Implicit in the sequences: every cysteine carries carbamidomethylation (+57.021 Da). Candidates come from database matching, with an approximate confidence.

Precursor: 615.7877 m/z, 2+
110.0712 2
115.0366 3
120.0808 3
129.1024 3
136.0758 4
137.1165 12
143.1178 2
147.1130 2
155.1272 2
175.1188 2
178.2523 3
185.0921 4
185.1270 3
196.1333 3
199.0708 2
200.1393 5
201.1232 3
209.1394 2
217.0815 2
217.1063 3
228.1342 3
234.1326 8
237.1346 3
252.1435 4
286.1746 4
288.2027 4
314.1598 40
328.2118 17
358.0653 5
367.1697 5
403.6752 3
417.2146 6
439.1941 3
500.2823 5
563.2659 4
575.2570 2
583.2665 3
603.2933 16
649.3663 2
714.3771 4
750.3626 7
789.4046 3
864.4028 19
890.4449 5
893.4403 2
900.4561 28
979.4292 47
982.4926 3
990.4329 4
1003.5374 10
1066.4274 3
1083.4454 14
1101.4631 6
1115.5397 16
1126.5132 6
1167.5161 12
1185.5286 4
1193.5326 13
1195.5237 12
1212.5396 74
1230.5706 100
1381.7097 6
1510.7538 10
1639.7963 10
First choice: DK(+8)DNFWMTR(+10) - 0.99
Modified residues: a heavy SILAC label on K2 and a heavy SILAC label on R9
Chemical formula: C41[13C]12H77N9[15N]6O16S
Bond coverage: 8 of 8
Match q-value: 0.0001
Protein's organism: Homo sapiens
Precursor neutral mass: 1229.561 Da
Fragment assignments: 185.1270 = y1+ | 286.1746 = y2+ | 417.2146 = y3+ | 603.2933 = y4+ | 750.3626 = y5+ | 864.4028 = y6+ | 979.4292 = y7+ | 1115.5397 = y8+ | 252.1435 = b2+ | 367.1697 = b3+ | 234.1326 = b2-H2O+ | 1230.5706 = p+ | 120.0808 = F immonium

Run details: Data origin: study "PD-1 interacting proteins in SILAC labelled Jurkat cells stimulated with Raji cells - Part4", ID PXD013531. Sample origin: Homo sapiens. The study identifies proteins that interact with PD-1 in Jurkat T cells expressing Twin-Strep-tagged PD-1 after contact with SILAC heavy-labelled Raji B cells, expressing or lacking PD-L1, that present the superantigen SEE. Cells were analysed before stimulation and after 2 min of stimulation, in three independent replicates. The sample: strain: Jurkat T cells with heavy-labelled Raji B cells; material: PD-1-OST affinity-purified complexes from cell lysate; extract: Strep-Tactin affinity purification. Enzyme used for proteolysis: trypsin. The peptides were measured on Orbitrap Fusion Lumos. Processing: isotope clusters collapsed and converted to charge 1; other peaks left as measured.